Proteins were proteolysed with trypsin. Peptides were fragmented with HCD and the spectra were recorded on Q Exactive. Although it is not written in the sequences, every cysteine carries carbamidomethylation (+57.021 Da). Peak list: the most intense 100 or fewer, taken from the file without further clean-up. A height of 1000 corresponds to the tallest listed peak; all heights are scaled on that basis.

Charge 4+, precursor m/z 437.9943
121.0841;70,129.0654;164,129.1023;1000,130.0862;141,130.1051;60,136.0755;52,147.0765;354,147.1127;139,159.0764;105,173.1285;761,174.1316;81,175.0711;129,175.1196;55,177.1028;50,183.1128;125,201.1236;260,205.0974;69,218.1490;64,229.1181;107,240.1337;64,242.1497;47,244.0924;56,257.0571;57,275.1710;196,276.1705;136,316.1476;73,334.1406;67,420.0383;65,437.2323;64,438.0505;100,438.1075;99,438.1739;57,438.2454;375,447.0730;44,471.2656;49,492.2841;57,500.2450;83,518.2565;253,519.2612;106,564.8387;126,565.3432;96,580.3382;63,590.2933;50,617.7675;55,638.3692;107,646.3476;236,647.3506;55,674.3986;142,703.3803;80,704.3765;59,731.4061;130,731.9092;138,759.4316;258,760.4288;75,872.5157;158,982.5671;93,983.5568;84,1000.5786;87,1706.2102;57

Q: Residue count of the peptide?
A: 16 amino acid residues.

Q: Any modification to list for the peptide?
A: No, none to report.

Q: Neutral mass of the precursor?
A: Result 1747.948 Da; calc: (m/z − 1.00728) × 4.

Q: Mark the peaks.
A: 147.1127 [y1 +K]; 218.1490 [y2 +A]; 275.1710 [y3 +G]; 518.2565 [y5 +NE]; 646.3476 [y6 +K]; 759.4316 [y7 +L]; 872.5157 [y8 +I]; 1000.5786 [y9 +Q]; 564.8387 [y10 2+ +K]; 638.3692 [y11 2+ +F]; 731.4061 [y13 2+ +DA]; 175.0711 [b2 +SS]; 129.1023 [y1-H2O]; 130.0862 [y1-NH3]; 201.1236 [y2-NH3]; 500.2450 [y5-H2O]; 982.5671 [y9-H2O]; 983.5568 [y9-NH3]; 492.2841 [y9-NH3 2+]; 147.0765 [a2]; 129.0654 [internal-GA]; 229.1181 [internal-LD]; 242.1497 [internal-QI]; 244.0924 [internal-NE]; 276.1705 [internal-FK]; 316.1476 [internal-SLD]; 334.1406 [internal-DAF]; 130.1051 [y1-H2O M+1]; 519.2612 [y5 M+1]; 565.3432 [y10 2+ M+1]; 647.3506 [y6 M+1]; 731.9092 [y13 2+ M+1]; 760.4288 [y7 M+1]

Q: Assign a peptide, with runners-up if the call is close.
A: SSLDAFKQILKNEGAK - high